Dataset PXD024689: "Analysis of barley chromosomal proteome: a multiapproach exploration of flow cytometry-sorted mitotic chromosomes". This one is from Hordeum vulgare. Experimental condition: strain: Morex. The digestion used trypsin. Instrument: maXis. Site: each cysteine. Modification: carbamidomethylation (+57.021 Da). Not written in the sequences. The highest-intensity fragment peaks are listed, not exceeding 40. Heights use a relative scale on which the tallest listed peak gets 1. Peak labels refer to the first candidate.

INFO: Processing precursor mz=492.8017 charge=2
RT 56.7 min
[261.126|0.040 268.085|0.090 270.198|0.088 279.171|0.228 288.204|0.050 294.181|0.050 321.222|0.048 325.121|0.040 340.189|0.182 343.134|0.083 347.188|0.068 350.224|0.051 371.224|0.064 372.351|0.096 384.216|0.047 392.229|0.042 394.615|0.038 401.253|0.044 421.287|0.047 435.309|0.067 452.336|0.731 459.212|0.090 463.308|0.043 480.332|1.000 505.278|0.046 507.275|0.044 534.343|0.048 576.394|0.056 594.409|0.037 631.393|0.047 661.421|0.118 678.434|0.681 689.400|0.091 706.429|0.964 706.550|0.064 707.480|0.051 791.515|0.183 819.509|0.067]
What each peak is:
279.171 y2
480.332 b4
706.429 b6
819.509 b7
350.224 b3-NH3
463.308 b4-NH3
689.400 b6-NH3
401.253 b7-H2O++
452.336 a4
678.434 a6
791.515 a7
340.189 internal-IPE
Best hit: RIPIPELF (tentative)
Precursor neutral mass: 983.589 Da